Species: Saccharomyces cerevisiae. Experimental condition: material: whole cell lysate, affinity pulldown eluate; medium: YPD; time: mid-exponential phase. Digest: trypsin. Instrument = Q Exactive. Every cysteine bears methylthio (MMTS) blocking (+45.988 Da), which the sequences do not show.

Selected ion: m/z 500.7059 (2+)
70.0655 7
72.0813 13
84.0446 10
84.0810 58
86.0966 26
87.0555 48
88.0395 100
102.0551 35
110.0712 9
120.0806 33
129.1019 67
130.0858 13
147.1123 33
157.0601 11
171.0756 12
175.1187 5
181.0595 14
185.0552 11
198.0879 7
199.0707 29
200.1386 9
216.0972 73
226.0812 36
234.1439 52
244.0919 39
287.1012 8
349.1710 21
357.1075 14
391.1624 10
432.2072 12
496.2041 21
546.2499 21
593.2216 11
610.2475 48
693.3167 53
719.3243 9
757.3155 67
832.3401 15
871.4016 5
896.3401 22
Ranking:
1. NEFNM(ox)DSK | 0.99
PTMs: oxidation on M5
Formula: C40H61N11O17S
Precursor mass error: +0.5 ppm
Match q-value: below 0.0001
Source protein: GTP-binding protein YPT31/YPT8 (YPT31, P38555)
Measured neutral mass: 999.397 Da
Order taken from the database: N1-E2
Peaks accounted for:
* 88.04 = imm D
* 216.10 = a2
* 757.32 = y6
* 129.10 = y1-H2O
* 84.08 = imm K-NH3
* 693.32 = y6-CH4SO
* 234.14 = y2
* 87.06 = a1
* 610.25 = y5
* 244.09 = b2
* 226.08 = b2-H2O
* 102.06 = imm E
* 120.08 = imm F
* 147.11 = y1
* 349.17 = y3
* 496.20 = y4
* 546.25 = y5-CH4SO
* 130.09 = y1-NH3
* 432.21 = y4-CH4SO
* 593.22 = y5-NH3
* 391.16 = b3
* 84.04 = imm E-H2O